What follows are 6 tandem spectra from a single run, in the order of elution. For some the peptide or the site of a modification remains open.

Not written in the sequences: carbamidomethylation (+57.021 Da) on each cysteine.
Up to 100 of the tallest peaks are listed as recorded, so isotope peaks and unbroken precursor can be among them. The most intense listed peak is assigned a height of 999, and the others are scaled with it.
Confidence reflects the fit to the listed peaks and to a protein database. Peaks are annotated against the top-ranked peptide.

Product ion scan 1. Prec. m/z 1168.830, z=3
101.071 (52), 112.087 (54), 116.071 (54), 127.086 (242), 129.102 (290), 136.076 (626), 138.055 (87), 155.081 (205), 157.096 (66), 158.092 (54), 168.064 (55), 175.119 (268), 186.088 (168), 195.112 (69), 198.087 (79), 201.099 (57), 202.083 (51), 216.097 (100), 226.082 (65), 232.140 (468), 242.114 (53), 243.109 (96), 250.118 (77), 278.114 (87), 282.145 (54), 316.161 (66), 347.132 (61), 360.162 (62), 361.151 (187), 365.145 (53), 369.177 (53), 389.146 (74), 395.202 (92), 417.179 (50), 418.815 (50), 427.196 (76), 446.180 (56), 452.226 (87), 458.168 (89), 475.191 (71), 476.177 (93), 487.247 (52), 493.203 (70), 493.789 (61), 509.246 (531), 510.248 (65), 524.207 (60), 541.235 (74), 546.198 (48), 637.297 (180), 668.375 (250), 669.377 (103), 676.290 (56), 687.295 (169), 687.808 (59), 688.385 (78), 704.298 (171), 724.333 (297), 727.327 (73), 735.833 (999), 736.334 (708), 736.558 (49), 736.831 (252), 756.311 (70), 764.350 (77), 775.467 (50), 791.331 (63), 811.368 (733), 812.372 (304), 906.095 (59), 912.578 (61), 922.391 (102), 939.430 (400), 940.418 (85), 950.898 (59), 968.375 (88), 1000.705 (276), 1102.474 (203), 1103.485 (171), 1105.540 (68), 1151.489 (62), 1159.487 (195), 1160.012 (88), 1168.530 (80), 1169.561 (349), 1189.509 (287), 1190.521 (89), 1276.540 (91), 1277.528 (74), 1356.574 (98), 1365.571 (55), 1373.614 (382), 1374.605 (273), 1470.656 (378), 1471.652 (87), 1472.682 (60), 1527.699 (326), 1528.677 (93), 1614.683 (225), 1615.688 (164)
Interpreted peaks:
175.12 → y1
232.14 → y2
395.20 → y3
452.23 → y4
509.25 → y5
637.30 → y6
724.33 → y7
811.37 → y8
939.43 → y9
1102.47 → y10
1189.51 → y11
1276.54 → y12
1373.61 → y13
687.30 → y13(2+)
1470.66 → y14
735.83 → y14(2+)
1527.70 → y15
764.35 → y15(2+)
1614.68 → y16
1159.49 → y23(2+)
186.09 → b2
243.11 → b3
493.20 → b5
922.39 → y9-NH3
1356.57 → y13-NH3
727.33 → y14-NH3(2+)
226.08 → b3-NH3
389.15 → b4-NH3
475.19 → b5-H2O
476.18 → b5-NH3
968.38 → b9-NH3
101.07 → a1
158.09 → a2
127.09 → PG-CO internal
155.08 → PG internal
195.11 → PP internal
198.09 → SQ-H2O internal
202.08 → SN internal
216.10 → SQ internal
242.11 → SPG internal
250.12 → NY-CO internal
278.11 → NY internal
282.15 → PPS internal
347.13 → SNY-H2O internal
365.15 → SNY internal
369.18 → PPSS internal
541.24 → PGSGQN internal
112.09 → imm. R-NH3
136.08 → imm. Y
510.25 → y5+i
736.33 → y14(2+)+i
736.83 → y14(2+)+2i
812.37 → y8+i
1103.49 → y10+i
1190.52 → y11+i
1471.65 → y14+i
1615.69 → y16+i
Potential peptides:
1. QGGYSQSNYNSPGSGQNYSGPPSSYQSSQGGYGR with an M+1 precursor (likely)

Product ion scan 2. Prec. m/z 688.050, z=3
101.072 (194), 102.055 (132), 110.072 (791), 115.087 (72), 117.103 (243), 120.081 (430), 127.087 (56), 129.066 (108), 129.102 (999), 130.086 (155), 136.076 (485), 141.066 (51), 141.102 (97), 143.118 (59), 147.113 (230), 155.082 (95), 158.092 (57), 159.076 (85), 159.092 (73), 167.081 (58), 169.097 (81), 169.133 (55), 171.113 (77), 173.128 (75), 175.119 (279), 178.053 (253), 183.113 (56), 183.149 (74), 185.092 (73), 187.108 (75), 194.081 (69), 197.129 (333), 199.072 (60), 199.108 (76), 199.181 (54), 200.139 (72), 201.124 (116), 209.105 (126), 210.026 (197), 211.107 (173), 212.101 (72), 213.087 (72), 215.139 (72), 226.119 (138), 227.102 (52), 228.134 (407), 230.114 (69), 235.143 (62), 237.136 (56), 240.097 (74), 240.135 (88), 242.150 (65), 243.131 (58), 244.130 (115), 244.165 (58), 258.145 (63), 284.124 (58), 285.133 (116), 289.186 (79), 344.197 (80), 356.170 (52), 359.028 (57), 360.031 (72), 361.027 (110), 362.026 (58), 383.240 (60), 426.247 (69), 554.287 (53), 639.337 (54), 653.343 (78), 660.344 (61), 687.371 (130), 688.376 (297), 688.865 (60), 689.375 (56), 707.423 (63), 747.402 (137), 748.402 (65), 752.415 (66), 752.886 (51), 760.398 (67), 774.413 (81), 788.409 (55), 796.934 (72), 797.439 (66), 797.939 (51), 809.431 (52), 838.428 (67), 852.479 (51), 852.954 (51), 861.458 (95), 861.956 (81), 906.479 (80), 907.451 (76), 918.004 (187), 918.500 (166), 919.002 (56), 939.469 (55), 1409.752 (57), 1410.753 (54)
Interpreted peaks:
147.11 → y1
289.19 → y3
426.25 → y4
660.34 → y6
747.40 → y14(2+)
796.93 → y15(2+)
861.46 → y16(2+)
918.00 → y17(2+)
228.13 → b2
129.10 → y1-H2O
130.09 → y1-NH3
201.12 → y2-NH3
852.95 → y16-NH3(2+)
211.11 → b2-NH3
200.14 → a2
356.17 → FHA internal
101.07 → imm. Q
102.06 → imm. E
110.07 → imm. H
120.08 → imm. F
797.44 → y15(2+)+i
797.94 → y15(2+)+2i
861.96 → y16(2+)+i
918.50 → y17(2+)+i
919.00 → y17(2+)+2i
Potential peptides:
1. VQLEVGRPQAPLNSFHAAK (very likely)
Taxon: Homo sapiens

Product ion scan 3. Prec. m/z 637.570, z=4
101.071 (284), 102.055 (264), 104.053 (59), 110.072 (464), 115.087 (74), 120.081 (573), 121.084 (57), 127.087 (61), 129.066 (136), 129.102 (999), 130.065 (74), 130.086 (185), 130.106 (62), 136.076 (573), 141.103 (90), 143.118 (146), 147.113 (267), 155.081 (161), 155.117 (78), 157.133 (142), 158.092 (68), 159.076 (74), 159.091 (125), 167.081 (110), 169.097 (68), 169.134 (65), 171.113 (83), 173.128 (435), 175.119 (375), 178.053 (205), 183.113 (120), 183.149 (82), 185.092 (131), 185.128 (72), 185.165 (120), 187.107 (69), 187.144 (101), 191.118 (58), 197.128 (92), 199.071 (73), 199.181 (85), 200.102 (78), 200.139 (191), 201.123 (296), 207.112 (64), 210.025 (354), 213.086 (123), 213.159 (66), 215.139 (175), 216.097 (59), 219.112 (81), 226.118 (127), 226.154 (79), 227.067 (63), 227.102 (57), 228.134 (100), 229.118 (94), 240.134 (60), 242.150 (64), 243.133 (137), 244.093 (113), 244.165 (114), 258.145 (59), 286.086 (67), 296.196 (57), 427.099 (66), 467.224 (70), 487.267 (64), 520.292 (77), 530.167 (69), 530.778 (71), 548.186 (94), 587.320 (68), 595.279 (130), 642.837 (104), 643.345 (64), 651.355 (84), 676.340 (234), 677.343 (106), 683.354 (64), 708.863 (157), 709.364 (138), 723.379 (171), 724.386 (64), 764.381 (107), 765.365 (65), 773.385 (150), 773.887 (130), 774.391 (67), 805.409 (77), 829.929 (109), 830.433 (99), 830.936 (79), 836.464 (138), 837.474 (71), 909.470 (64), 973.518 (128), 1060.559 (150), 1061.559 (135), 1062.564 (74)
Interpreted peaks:
175.12 → y1
467.22 → y3
595.28 → y4
723.38 → y5
836.46 → y6
973.52 → y7
487.27 → y7(2+)
1060.56 → y8
530.78 → y8(2+)
587.32 → y9(2+)
651.36 → y10(2+)
708.86 → y11(2+)
773.39 → y12(2+)
829.93 → y13(2+)
158.09 → y1-NH3
642.84 → y10-NH3(2+)
764.38 → y12-H2O(2+)
226.12 → b2-H2O
129.10 → a1
101.07 → imm. Q
102.06 → imm. E
104.05 → imm. M
110.07 → imm. H
136.08 → imm. Y
130.11 → a1+i
709.36 → y11(2+)+i
724.39 → y5+i
773.89 → y12(2+)+i
774.39 → y12(2+)+2i
830.43 → y13(2+)+i
830.94 → y13(2+)+2i
837.47 → y6+i
1061.56 → y8+i
1062.56 → y8+2i
Potential peptides:
1. (carb)-ISIEMNGTLEDQLSHLKQYER (near certain)
Taxon: Homo sapiens

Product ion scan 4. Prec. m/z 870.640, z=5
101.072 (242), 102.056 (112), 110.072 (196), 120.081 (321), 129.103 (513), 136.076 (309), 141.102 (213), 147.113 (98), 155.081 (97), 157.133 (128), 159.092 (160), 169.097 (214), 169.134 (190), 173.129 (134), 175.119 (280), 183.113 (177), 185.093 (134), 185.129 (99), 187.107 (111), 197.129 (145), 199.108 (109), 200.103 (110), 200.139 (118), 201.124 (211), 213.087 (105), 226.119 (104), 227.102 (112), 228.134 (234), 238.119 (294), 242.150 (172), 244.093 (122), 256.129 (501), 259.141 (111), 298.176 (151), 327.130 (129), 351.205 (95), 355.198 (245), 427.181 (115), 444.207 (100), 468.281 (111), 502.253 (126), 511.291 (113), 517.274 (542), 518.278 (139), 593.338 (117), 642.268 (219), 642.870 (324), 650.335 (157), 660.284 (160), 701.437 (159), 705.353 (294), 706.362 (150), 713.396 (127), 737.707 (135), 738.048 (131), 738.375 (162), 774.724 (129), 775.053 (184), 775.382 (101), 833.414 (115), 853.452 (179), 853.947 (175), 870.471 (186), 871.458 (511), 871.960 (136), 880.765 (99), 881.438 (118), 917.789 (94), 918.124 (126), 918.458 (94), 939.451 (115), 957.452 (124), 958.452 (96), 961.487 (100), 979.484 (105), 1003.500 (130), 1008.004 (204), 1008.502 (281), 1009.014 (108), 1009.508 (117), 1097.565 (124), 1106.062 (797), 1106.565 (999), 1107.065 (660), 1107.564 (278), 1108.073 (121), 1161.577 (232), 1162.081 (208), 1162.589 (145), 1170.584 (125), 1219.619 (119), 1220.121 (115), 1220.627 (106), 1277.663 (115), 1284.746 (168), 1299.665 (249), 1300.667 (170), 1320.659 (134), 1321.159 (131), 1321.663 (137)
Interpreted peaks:
175.12 → y1
701.44 → y6
593.34 → y10(2+)
853.45 → y14(2+)
979.48 → y16(2+)
1008.00 → y17(2+)
705.35 → y18(3+)
1106.06 → y19(2+)
737.71 → y19(3+)
1219.62 → y21(2+)
1320.66 → y23(2+)
880.77 → y23(3+)
1008.50 → y27(3+)
244.09 → b2
444.21 → b4
660.28 → b6
957.45 → b9
1097.57 → y19-NH3(2+)
1161.58 → y20-NH3(2+)
327.13 → b3-H2O
427.18 → b4-NH3
642.27 → b6-H2O
939.45 → b9-H2O
101.07 → a1
238.12 → PAS-H2O internal
256.13 → PAS internal
298.18 → PVT internal
511.29 → PASLAA internal
102.06 → imm. E
110.07 → imm. H
136.08 → imm. Y
738.05 → y19(3+)+i
853.95 → y14(2+)+i
958.45 → b9+i
1106.57 → y19(2+)+i
1107.07 → y19(2+)+2i
1107.56 → y19(2+)+3i
1162.08 → y20-NH3(2+)+i
1162.59 → y20-NH3(2+)+2i
1220.12 → y21(2+)+i
1220.63 → y21(2+)+2i
1321.16 → y23(2+)+i
1321.66 → y23(2+)+2i
Potential peptides:
1. QDTVSEPVTPASLAALQSDVQPVGHDYVEEVRNDEGKVIR with an M+1 precursor (very likely)
Taxon: Homo sapiens

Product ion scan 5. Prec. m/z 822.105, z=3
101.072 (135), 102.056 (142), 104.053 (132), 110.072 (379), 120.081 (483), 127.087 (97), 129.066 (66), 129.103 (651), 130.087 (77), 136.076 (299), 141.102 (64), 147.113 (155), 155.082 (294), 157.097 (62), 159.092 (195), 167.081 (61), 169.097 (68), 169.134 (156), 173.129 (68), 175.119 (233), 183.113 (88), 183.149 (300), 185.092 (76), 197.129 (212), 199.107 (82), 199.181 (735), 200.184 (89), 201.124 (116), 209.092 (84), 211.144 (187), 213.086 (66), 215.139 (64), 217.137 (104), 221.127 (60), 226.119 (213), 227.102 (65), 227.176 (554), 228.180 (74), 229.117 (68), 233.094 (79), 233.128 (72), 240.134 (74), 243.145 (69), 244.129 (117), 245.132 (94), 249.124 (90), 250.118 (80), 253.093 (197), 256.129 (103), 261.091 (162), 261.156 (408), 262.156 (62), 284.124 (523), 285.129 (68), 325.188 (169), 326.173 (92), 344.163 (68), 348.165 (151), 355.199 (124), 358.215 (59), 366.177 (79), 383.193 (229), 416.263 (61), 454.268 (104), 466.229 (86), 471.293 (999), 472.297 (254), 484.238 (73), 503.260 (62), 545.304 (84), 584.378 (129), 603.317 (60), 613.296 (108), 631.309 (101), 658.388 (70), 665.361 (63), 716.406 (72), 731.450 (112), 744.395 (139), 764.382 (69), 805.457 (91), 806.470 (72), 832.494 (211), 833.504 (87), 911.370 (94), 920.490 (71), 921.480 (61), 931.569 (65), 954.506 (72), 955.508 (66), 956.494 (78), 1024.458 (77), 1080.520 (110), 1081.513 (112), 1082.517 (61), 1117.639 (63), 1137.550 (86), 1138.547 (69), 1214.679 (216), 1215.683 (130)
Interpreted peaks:
147.11 → y1
261.16 → y2
471.29 → y4
584.38 → y5
731.45 → y6
832.49 → y7
931.57 → y8
1117.64 → y10
1214.68 → y11
227.18 → b2
503.26 → b4
1137.55 → b9
129.10 → y1-H2O
130.09 → y1-NH3
243.15 → y2-H2O
244.13 → y2-NH3
454.27 → y4-NH3
199.18 → a2
284.12 → PGE internal
325.19 → NLP internal
358.22 → FLP internal
383.19 → PGEV internal
484.24 → PGEVT internal
631.31 → PGEVTF internal
102.06 → imm. E
104.05 → imm. M
120.08 → imm. F
200.18 → a2+i
228.18 → b2+i
285.13 → PGE internal+i
472.30 → y4+i
833.50 → y7+i
1138.55 → b9+i
1215.68 → y11+i
Potential peptides:
1. ILM(ox)EFNKMNLPGEVTFLPLNK (toss-up)
2. ILMEFNKM(ox)NLPGEVTFLPLNK (toss-up)
Taxon: Homo sapiens

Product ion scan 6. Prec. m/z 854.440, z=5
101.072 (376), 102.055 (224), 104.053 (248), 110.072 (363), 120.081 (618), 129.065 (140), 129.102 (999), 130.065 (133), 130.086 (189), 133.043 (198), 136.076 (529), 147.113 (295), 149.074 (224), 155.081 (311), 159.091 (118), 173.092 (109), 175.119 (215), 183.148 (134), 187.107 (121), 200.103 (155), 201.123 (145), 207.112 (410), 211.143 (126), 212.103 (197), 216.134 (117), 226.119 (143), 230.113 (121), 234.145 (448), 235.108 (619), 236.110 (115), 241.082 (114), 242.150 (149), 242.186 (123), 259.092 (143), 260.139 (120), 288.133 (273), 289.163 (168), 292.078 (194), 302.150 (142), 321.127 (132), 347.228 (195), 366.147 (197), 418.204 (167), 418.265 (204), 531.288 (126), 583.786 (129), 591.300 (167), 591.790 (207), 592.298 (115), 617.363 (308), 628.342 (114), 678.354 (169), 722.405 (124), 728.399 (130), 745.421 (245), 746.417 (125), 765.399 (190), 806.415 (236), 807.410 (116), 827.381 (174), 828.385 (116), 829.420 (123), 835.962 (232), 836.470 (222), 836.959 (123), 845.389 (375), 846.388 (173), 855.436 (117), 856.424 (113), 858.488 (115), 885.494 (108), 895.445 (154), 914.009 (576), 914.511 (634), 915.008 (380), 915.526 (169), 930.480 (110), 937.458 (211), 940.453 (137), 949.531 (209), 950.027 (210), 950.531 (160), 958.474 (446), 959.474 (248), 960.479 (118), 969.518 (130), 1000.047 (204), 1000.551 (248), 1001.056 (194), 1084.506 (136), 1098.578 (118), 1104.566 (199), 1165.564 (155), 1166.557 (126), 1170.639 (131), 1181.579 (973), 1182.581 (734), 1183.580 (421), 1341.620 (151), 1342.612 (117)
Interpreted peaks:
147.11 → y1
234.15 → y2
347.23 → y3
418.27 → y4
617.36 → y6
745.42 → y7
835.96 → y14(2+)
885.49 → y15(2+)
914.01 → y16(2+)
949.53 → y17(2+)
1000.05 → y18(2+)
242.19 → b2
845.39 → b7
958.47 → b8
129.10 → y1-H2O
130.09 → y1-NH3
216.13 → y2-H2O
201.12 → y4-NH3(2+)
728.40 → y7-NH3
827.38 → b7-H2O
940.45 → b8-H2O
930.48 → a8
212.10 → TAG-H2O internal
230.11 → TAG internal
302.15 → PGF internal
101.07 → imm. Q
102.06 → imm. E
110.07 → imm. H
120.08 → imm. F
159.09 → imm. W
746.42 → y7+i
828.39 → b7-H2O+i
836.47 → y14(2+)+i
846.39 → b7+i
914.51 → y16(2+)+i
915.01 → y16(2+)+2i
950.03 → y17(2+)+i
950.53 → y17(2+)+2i
959.47 → b8+i
960.48 → b8+2i
1000.55 → y18(2+)+i
1001.06 → y18(2+)+2i
Potential peptides:
1. LKEEEESLPGFVN(deam)LHSTETQTAGVIDRWELLQAQALSK (toss-up)
2. LKEEEESLPGFVNLHSTETQ(deam)TAGVIDRWELLQAQALSK (long shot)
3. LKEEEESLPGFVNLHSTETQTAGVIDRWELLQAQALSK with an M+1 precursor (long shot)
Taxon: Homo sapiens
Further peaks fit a co-eluting peptide: AYMCPFMQFIEGGR/2 at m/z 853.88, with y1 175.12, b2 235.11, y3 289.16, b3 366.15, y4 418.20, y5 531.29, y6 678.35, y7 806.42, y8 937.46, y10 1181.58

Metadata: Source organism: Homo sapiens. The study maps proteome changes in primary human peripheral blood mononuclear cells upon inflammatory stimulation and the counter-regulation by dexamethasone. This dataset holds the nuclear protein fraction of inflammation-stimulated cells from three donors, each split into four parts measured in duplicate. Sample details: material: peripheral blood mononuclear cells; treatment: inflammatory stimulation; extract: nuclear proteins; method: Q Exactive LC-MS/MS. The peptides result from digestion with trypsin. Fragmentation mode: HCD.